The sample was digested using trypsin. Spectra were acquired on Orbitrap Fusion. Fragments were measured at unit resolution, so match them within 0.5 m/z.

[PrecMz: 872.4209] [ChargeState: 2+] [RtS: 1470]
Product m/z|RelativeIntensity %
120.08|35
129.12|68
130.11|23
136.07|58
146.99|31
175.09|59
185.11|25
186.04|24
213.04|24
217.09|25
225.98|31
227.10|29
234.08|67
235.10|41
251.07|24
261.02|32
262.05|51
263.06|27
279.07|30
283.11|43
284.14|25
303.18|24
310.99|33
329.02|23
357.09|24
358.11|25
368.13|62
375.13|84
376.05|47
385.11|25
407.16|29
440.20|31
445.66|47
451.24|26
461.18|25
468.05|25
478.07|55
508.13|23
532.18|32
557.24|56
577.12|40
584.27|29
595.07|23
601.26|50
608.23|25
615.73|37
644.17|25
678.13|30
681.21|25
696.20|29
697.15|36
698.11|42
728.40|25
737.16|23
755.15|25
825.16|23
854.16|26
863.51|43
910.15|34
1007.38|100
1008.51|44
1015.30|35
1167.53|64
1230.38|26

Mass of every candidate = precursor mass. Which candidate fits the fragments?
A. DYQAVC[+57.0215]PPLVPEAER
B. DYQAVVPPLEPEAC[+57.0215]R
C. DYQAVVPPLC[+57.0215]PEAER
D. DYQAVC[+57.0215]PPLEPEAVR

A, i.e. DYQAVC[+57.0215]PPLVPEAER. Tally of matched b and y ions: 12 for A, 7 for B, 9 for C and 10 for D.

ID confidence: 0.99
Assignments: 175.09 y1, 375.13 y3, 601.26 y5, 910.15 y8, 1007.38 y9, 1167.53 y10, 279.07 b2, 407.16 b3, 478.07 b4, 577.12 b5, 737.16 b6, 357.09 y3-18, 358.11 y3-17, 261.02 b2-18, 461.18 b4-17, 251.07 a2, 584.27 y10^2+ or y5-17, 863.51 parent-18^2+, 136.07 immonium Y, 1008.51 y9 M+1